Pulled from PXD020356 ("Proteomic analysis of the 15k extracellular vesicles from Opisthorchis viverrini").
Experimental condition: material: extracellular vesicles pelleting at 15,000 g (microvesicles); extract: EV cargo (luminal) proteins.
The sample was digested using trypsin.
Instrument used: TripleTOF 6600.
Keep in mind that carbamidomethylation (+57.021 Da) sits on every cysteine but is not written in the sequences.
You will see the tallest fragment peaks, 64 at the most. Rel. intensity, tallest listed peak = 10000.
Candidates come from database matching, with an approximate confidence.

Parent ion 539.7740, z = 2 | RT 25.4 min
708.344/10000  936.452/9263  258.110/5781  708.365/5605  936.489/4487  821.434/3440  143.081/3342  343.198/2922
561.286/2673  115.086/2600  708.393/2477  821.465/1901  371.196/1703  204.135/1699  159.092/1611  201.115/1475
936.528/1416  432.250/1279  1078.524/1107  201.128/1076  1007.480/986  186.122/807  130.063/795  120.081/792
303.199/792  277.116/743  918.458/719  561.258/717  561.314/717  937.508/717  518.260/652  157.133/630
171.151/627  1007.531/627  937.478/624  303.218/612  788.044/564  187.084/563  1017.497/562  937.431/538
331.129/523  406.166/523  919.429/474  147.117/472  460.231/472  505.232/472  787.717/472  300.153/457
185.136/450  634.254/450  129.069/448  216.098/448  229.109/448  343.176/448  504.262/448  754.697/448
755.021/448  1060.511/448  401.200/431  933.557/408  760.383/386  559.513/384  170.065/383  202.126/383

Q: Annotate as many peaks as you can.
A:
ion	m/z
y(2) +GK	204.135
y(3) +V	303.199
y(4) +E	432.250
y(5) +E	561.286
y(6) +F	708.365
y(7) +I	821.434
y(8) +D	936.452
y(9) 2+ +A	504.262
b(2) +AA	143.081
b(3) +D	258.110
b(4) +I	371.196
b(5) +F	518.260
y(2)-H2O	186.122
y(8)-H2O	918.458
y(8)-NH3	919.429
y(8)-NH3 2+	460.231
a(2)	115.086
a(4)	343.198
internal-FE	277.116
internal-DIFE	505.232
F immonium	120.081

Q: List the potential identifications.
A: AADIFEEVGK, very strong

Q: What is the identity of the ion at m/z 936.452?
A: m/z 936.452, ion y(8), the last 8 residues (DIFEEVGK), charge 1+.

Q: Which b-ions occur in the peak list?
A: b2, b3, b4 and b5.